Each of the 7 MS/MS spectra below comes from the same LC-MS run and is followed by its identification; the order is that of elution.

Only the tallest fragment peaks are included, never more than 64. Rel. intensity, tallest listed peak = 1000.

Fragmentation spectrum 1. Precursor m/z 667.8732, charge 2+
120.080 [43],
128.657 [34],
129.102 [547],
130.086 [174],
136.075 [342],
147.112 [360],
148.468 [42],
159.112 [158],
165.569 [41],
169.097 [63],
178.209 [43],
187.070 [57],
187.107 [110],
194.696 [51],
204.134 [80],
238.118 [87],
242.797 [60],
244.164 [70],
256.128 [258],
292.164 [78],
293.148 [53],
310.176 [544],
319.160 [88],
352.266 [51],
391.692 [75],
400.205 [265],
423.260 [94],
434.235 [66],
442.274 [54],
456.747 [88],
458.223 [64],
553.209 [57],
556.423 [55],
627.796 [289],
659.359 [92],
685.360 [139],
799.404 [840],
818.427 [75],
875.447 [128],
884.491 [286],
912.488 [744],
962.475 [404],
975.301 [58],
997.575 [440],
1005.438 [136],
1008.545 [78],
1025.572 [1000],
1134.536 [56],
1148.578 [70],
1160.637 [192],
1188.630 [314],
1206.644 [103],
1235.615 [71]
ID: RALTENNLLYK, probability 0.99
Error: -2.7 ppm; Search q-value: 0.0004; Source protein: Beta-lactamase domain protein (Fjoh_4971, A5FA02); Taxon: Flavobacterium johnsoniae
Peak annotations:
120.080 [43] [none],
128.657 [34] [none],
129.102 [547] [y1-H2O],
130.086 [174] [y1-NH3],
136.075 [342] [imm Y],
147.112 [360] [y1],
148.468 [42] [none],
159.112 [158] [none],
165.569 [41] [none],
169.097 [63] [none],
178.209 [43] [none],
187.070 [57] [none],
187.107 [110] [none],
194.696 [51] [none],
204.134 [80] [none],
238.118 [87] [none],
242.797 [60] [none],
244.164 [70] [none],
256.128 [258] [none],
292.164 [78] [y2-H2O],
293.148 [53] [y2-NH3],
310.176 [544] [y2],
319.160 [88] [none],
352.266 [51] [none],
391.692 [75] [b7-NH3²⁺],
400.205 [265] [b7²⁺],
423.260 [94] [y3],
434.235 [66] [none],
442.274 [54] [b4],
456.747 [88] [b8²⁺],
458.223 [64] [int(LTEN)],
553.209 [57] [none],
556.423 [55] [none],
627.796 [289] [none],
659.359 [92] [precursor-NH3²⁺],
685.360 [139] [b6],
799.404 [840] [b7],
818.427 [75] [none],
875.447 [128] [none],
884.491 [286] [a8],
912.488 [744] [b8],
962.475 [404] [none],
975.301 [58] [none],
997.575 [440] [a9],
1005.438 [136] [none],
1008.545 [78] [b9-NH3],
1025.572 [1000] [b9],
1134.536 [56] [none],
1148.578 [70] [none],
1160.637 [192] [y10-H2O],
1188.630 [314] [b10],
1206.644 [103] [none],
1235.615 [71] [none]

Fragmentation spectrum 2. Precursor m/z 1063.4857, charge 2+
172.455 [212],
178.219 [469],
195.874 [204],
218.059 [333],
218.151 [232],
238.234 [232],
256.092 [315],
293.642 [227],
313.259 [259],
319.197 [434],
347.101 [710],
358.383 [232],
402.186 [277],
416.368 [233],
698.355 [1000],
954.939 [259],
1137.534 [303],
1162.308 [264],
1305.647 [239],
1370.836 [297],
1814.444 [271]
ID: GC[Carbamidomethyl]EIEGTNKDGFAEAVETAK, probability 0.90
Error: -3.1 ppm; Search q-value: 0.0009; Source protein: Periplasmic beta-glucosidase (Fjoh_1567, A5FJM5); Taxon: Flavobacterium johnsoniae
Peak annotations:
172.455 [212] [none],
178.219 [469] [none],
195.874 [204] [none],
218.059 [333] [b2],
218.151 [232] [y2],
238.234 [232] [none],
256.092 [315] [none],
293.642 [227] [none],
313.259 [259] [none],
319.197 [434] [y3],
347.101 [710] [b3],
358.383 [232] [none],
402.186 [277] [none],
416.368 [233] [none],
698.355 [1000] [none],
954.939 [259] [none],
1137.534 [303] [y11],
1162.308 [264] [none],
1305.647 [239] [none],
1370.836 [297] [none],
1814.444 [271] [none]

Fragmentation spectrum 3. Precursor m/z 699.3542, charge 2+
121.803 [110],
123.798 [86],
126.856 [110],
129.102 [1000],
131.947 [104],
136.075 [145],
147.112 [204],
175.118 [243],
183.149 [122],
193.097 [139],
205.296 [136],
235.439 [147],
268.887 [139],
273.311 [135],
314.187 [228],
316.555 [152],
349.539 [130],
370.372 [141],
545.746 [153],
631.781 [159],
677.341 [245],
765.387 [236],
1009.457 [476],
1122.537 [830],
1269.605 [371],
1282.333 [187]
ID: KFIEDDYLAAGR, probability 0.90
Error: -3.5 ppm; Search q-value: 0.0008; Source protein: Hypothetical lipoprotein (Fjoh_0050, A5FNX9); Taxon: Flavobacterium johnsoniae
Peak annotations:
121.803 [110] [none],
123.798 [86] [none],
126.856 [110] [none],
129.102 [1000] [none],
131.947 [104] [none],
136.075 [145] [imm Y],
147.112 [204] [none],
175.118 [243] [y1],
183.149 [122] [none],
193.097 [139] [none],
205.296 [136] [none],
235.439 [147] [none],
268.887 [139] [none],
273.311 [135] [none],
314.187 [228] [none],
316.555 [152] [none],
349.539 [130] [none],
370.372 [141] [none],
545.746 [153] [none],
631.781 [159] [none],
677.341 [245] [none],
765.387 [236] [y7],
1009.457 [476] [y9],
1122.537 [830] [y10],
1269.605 [371] [y11],
1282.333 [187] [none]

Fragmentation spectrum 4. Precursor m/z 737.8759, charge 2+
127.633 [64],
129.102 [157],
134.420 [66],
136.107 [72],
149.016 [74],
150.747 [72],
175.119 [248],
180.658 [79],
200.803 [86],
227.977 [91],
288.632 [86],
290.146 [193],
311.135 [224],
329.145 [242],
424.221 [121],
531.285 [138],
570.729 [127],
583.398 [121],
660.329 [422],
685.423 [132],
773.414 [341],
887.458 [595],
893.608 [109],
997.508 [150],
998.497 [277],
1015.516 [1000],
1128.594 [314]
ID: GTSTIQNIEQIDR, probability 0.99
Error: -3.4 ppm; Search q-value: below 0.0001; Source protein: UDP-N-acetylglucosamine 1-carboxyvinyltransferase (murA, A5FNP8); Taxon: Flavobacterium johnsoniae
Peak annotations:
127.633 [64] [none],
129.102 [157] [none],
134.420 [66] [none],
136.107 [72] [none],
149.016 [74] [none],
150.747 [72] [none],
175.119 [248] [y1],
180.658 [79] [none],
200.803 [86] [none],
227.977 [91] [none],
288.632 [86] [none],
290.146 [193] [y2],
311.135 [224] [none],
329.145 [242] [b4-H2O],
424.221 [121] [none],
531.285 [138] [y4],
570.729 [127] [none],
583.398 [121] [none],
660.329 [422] [y5],
685.423 [132] [none],
773.414 [341] [y6],
887.458 [595] [y7],
893.608 [109] [none],
997.508 [150] [y8-H2O],
998.497 [277] [y8-NH3],
1015.516 [1000] [y8],
1128.594 [314] [y9]

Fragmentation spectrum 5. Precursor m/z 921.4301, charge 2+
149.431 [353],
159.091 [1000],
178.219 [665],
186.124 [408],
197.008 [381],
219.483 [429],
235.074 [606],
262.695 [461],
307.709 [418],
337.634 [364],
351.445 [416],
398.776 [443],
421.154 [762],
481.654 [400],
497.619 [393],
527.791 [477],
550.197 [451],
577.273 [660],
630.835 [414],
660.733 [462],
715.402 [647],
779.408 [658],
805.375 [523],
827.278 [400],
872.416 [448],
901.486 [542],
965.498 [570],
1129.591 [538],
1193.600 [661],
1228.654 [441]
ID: M[Oxidation]SWEVDIWGKATM[Oxidation]QK, probability 0.90
Error: -1.7 ppm; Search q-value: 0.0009; Source protein: RND efflux system, outer membrane lipoprotein, NodT family (Fjoh_3226, A5FEY6); Taxon: Flavobacterium johnsoniae
Peak annotations:
149.431 [353] [none],
159.091 [1000] [imm W],
178.219 [665] [none],
186.124 [408] [none],
197.008 [381] [none],
219.483 [429] [none],
235.074 [606] [b2],
262.695 [461] [none],
307.709 [418] [none],
337.634 [364] [none],
351.445 [416] [none],
398.776 [443] [none],
421.154 [762] [b3],
481.654 [400] [none],
497.619 [393] [none],
527.791 [477] [none],
550.197 [451] [b4],
577.273 [660] [none],
630.835 [414] [none],
660.733 [462] [none],
715.402 [647] [none],
779.408 [658] [y7],
805.375 [523] [none],
827.278 [400] [none],
872.416 [448] [none],
901.486 [542] [y8-CH4SO],
965.498 [570] [none],
1129.591 [538] [none],
1193.600 [661] [y10],
1228.654 [441] [none]

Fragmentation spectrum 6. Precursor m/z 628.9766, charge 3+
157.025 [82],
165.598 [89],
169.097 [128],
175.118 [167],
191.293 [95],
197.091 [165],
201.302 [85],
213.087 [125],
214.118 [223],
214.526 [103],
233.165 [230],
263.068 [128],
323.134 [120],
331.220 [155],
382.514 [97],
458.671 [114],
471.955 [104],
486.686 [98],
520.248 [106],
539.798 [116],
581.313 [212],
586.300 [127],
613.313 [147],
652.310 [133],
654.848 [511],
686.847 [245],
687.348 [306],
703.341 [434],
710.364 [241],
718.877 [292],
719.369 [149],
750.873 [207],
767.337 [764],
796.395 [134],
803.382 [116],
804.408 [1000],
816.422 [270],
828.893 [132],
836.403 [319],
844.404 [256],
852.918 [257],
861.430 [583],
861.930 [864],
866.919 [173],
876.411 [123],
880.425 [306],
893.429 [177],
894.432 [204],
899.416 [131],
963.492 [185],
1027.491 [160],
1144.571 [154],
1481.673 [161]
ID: VNGNQFM[Oxidation]MFNIIERR, probability 0.90 / VNGNQFMM[Oxidation]FNIIERR, probability 0.10
Positional isomers that this scan does not fully resolve.
Error: -2.9 ppm; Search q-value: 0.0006; Source protein: 4Fe-4S ferredoxin, iron-sulfur binding domain protein (Fjoh_2539, A5FGW2); Taxon: Flavobacterium johnsoniae
Peak annotations, taking the likeliest candidate:
157.025 [82] [none],
165.598 [89] [none],
169.097 [128] [none],
175.118 [167] [y1],
191.293 [95] [none],
197.091 [165] [b2-NH3],
201.302 [85] [none],
213.087 [125] [none],
214.118 [223] [b2],
214.526 [103] [none],
233.165 [230] [none],
263.068 [128] [none],
323.134 [120] [none],
331.220 [155] [y2],
382.514 [97] [none],
458.671 [114] [none],
471.955 [104] [none],
486.686 [98] [none],
520.248 [106] [none],
539.798 [116] [y8²⁺],
581.313 [212] [y9-CH4SO²⁺],
586.300 [127] [none],
613.313 [147] [y9²⁺],
652.310 [133] [none],
654.848 [511] [y10-CH4SO²⁺],
686.847 [245] [y10²⁺],
687.348 [306] [y10²⁺ isotope],
703.341 [434] [none],
710.364 [241] [none],
718.877 [292] [y11-CH4SO²⁺],
719.369 [149] [none],
750.873 [207] [y11²⁺],
767.337 [764] [none],
796.395 [134] [none],
803.382 [116] [none],
804.408 [1000] [y13-CH4SO²⁺],
816.422 [270] [none],
828.893 [132] [none],
836.403 [319] [y13²⁺],
844.404 [256] [none],
852.918 [257] [none],
861.430 [583] [y14-CH4SO²⁺],
861.930 [864] [y14-CH4SO²⁺ isotope],
866.919 [173] [none],
876.411 [123] [none],
880.425 [306] [none],
893.429 [177] [y14²⁺],
894.432 [204] [none],
899.416 [131] [none],
963.492 [185] [none],
1027.491 [160] [none],
1144.571 [154] [none],
1481.673 [161] [none]

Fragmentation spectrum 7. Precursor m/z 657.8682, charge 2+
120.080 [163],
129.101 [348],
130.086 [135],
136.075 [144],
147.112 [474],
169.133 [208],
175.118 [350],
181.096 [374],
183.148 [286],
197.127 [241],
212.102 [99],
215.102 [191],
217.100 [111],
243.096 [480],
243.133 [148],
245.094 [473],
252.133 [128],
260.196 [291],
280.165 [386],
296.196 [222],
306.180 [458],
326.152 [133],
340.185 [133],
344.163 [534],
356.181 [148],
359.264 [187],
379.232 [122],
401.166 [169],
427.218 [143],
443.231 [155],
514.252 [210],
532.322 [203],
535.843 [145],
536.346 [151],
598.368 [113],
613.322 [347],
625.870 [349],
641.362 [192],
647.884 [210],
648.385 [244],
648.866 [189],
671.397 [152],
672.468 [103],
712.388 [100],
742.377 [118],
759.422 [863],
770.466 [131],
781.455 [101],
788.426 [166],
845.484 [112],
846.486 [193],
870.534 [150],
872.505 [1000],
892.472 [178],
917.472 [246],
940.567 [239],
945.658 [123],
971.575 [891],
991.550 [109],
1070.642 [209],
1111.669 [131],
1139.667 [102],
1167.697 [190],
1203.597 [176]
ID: M[Oxidation]PVVLGEVDVLK, probability 0.99
Error: -3.5 ppm; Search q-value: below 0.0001; Source protein: isocitrate dehydrogenase (NADP(+)) (Fjoh_2180, A5FHV3); Taxon: Flavobacterium johnsoniae
Peak annotations:
120.080 [163] [none],
129.101 [348] [y1-H2O],
130.086 [135] [y1-NH3],
136.075 [144] [none],
147.112 [474] [y1],
169.133 [208] [none],
175.118 [350] [none],
181.096 [374] [b2-CH4SO],
183.148 [286] [none],
197.127 [241] [none],
212.102 [99] [none],
215.102 [191] [none],
217.100 [111] [a2],
243.096 [480] [none],
243.133 [148] [none],
245.094 [473] [b2],
252.133 [128] [none],
260.196 [291] [y2],
280.165 [386] [b3-CH4SO],
296.196 [222] [int(PVV)],
306.180 [458] [none],
326.152 [133] [b3-H2O],
340.185 [133] [none],
344.163 [534] [b3],
356.181 [148] [none],
359.264 [187] [y3],
379.232 [122] [b4-CH4SO],
401.166 [169] [int(GEVD)],
427.218 [143] [none],
443.231 [155] [b4],
514.252 [210] [none],
532.322 [203] [none],
535.843 [145] [none],
536.346 [151] [none],
598.368 [113] [none],
613.322 [347] [none],
625.870 [349] [precursor-CH4SO²⁺],
641.362 [192] [none],
647.884 [210] [none],
648.385 [244] [none],
648.866 [189] [precursor-H2O²⁺],
671.397 [152] [none],
672.468 [103] [none],
712.388 [100] [none],
742.377 [118] [b7],
759.422 [863] [y7],
770.466 [131] [none],
781.455 [101] [none],
788.426 [166] [none],
845.484 [112] [none],
846.486 [193] [none],
870.534 [150] [none],
872.505 [1000] [y8],
892.472 [178] [b9-CH4SO],
917.472 [246] [none],
940.567 [239] [none],
945.658 [123] [none],
971.575 [891] [y9],
991.550 [109] [none],
1070.642 [209] [y10],
1111.669 [131] [none],
1139.667 [102] [none],
1167.697 [190] [y11],
1203.597 [176] [none]

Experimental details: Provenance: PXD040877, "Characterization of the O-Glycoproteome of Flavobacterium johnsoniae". Sample: Flavobacterium johnsoniae UW101. Recorded for this sample: strain: UW101; extract: SDS-PAGE gel bands, trypsin digest. Enzymatic digestion was performed using trypsin. Acquired on Orbitrap Fusion Lumos.